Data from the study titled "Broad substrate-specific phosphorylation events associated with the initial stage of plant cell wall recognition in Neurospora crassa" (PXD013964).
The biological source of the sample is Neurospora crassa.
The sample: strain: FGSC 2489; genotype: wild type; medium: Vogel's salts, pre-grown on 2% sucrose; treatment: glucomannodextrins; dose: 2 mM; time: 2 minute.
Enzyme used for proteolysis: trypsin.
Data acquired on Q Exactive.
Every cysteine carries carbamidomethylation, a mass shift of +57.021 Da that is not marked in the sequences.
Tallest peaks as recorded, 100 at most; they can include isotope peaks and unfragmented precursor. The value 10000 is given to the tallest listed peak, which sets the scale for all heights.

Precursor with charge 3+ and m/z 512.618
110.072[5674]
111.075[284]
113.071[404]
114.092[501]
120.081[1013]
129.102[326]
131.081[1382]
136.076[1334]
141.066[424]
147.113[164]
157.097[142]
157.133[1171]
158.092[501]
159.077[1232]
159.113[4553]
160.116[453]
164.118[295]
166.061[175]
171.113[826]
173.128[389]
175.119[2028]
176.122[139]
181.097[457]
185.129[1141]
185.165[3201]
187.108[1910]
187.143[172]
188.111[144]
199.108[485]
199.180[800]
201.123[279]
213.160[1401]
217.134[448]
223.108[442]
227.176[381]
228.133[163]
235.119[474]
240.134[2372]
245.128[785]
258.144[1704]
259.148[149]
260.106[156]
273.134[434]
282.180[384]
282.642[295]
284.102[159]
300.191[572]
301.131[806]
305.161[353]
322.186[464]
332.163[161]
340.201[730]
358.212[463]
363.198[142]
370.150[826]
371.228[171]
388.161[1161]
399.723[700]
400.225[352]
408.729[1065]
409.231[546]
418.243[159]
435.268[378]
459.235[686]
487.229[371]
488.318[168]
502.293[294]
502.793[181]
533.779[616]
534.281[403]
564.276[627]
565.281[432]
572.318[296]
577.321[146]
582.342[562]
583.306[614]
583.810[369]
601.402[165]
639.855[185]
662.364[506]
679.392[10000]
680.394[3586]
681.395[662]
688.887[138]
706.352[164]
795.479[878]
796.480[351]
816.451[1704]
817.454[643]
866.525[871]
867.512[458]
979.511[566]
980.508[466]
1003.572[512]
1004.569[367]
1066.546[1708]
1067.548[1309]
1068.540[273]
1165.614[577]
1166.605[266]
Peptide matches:
* ASVIVSYHPFIFR: firm
Modifications: none | Elemental formula: C75H110N18O17 | Calculated monoisotopic mass: 1534.8296 Da | Cleavages seen: 11 of 12 | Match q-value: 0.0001 | Protein: UPF0135 protein (NCU06108, Q7S5H9) | Neutral mass: 1534.832 Da | Residues whose order the peaks leave open: A1-S2
Annotation: 175.119 y1, 322.186 y2, 435.268 y3, 582.342 y4, 679.392 y5, 340.201 y5++, 816.451 y6, 408.729 y6++, 979.511 y7, 1066.546 y8, 533.779 y8++, 1165.614 y9, 583.306 y9++, 639.855 y10++, 159.077 b2, 258.144 b3, 371.228 b4, 158.092 y1-NH3, 305.161 y2-NH3, 418.243 y3-NH3, 662.364 y5-NH3, 141.066 b2-H2O, 240.134 b3-H2O, 131.081 a2, 159.113 internal SV-CO, 185.165 internal VI-CO, 187.108 internal SV, 213.160 internal VI, 217.134 internal PF-CO, 235.119 internal HP, 245.128 internal PF, 273.134 internal YH-CO, 282.180 internal SVI-H2O, 300.191 internal SVI, 301.131 internal YH, 358.212 internal PFI, 370.150 internal SYH-H2O, 388.161 internal SYH, 487.229 internal VSYH, 110.072 imm. H, 120.081 imm. F, 136.076 imm. Y, 111.075 imm. H 13C, 160.116 internal SV-CO 13C, 176.122 y1 13C, 188.111 internal SV 13C, 259.148 b3 13C, 409.231 y6++ 13C, 534.281 y8++ 13C, 583.810 y9++ 13C, 680.394 y5 13C, 681.395 y5 13C2, 817.454 y6 13C, 980.508 y7 13C, 1067.548 y8 13C